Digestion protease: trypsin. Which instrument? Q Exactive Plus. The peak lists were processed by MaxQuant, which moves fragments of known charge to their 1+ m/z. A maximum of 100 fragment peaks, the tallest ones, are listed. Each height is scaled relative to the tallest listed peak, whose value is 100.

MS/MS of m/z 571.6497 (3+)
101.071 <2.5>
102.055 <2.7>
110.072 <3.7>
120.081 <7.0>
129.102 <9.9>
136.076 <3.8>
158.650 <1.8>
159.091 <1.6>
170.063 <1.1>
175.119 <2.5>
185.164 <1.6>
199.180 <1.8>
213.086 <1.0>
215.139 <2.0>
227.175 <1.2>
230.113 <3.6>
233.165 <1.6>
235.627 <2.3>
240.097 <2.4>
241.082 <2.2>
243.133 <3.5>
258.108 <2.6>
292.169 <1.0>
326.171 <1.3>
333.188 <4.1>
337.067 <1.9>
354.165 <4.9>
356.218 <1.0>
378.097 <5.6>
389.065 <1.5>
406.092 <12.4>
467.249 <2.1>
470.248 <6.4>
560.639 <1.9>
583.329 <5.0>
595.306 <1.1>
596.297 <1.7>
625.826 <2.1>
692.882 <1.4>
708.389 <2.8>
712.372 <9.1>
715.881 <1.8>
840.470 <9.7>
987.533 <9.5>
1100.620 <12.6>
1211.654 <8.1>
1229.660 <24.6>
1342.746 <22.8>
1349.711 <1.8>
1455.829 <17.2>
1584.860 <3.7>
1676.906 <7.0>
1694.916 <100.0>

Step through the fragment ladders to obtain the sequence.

In neutral form, the 3+ precursor at m/z 571.6497 has a mass of 1711.927 Da.

y series (read from the C-terminus; start 19.018, water plus a proton):
y1 175.119: +156.101 = R
y3 333.188: +158.069 = a gap (could be A + S, or G + T, in either order)
y4 470.248: +137.060 = H
y5 583.329: +113.081 = L/I
y6 712.372: +129.043 = E
y7 840.470: +128.098 = K
y8 987.533: +147.063 = F
y9 1100.620: +113.087 = L/I
y10 1229.660: +129.040 = E
y11 1342.746: +113.086 = L/I
y12 1455.829: +113.083 = L/I
y13 1584.860: +129.031 = E
Whole peptide (MH+) minus the last y ion: 128.07 = Q

From these steps alone: QELLELFKELH[gap 158.069]R. L is written for L/I.

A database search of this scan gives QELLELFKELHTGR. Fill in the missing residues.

The gap of 158.069 is TG, calculated 158.069.
Peptide mass: 1711.926 Da (calculated).

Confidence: 0.99
Assignments:
y1 175.119
y3 333.188
y4 470.248
y4 2+ 235.627
y5 583.329
y5 2+ 292.169
y6 712.372
y7 840.470
y8 987.533
y9 1100.620
y10 1229.660
y11 1342.746
y12 1455.829
y13 1584.860
b2 258.108
y10-H2O 1211.654
b2-H2O 240.097
b2-NH3 241.082
b3-NH3 354.165
b4-NH3 467.249
b5-H2O 595.306
b5-NH3 596.297
b6-H2O 708.389
a1 101.071
a2 230.113
LL-CO internal 199.180
EL-CO internal 215.139
LL internal 227.175
EL internal 243.133
ELL internal 356.218
immonium E 102.055
immonium H 110.072
immonium F 120.081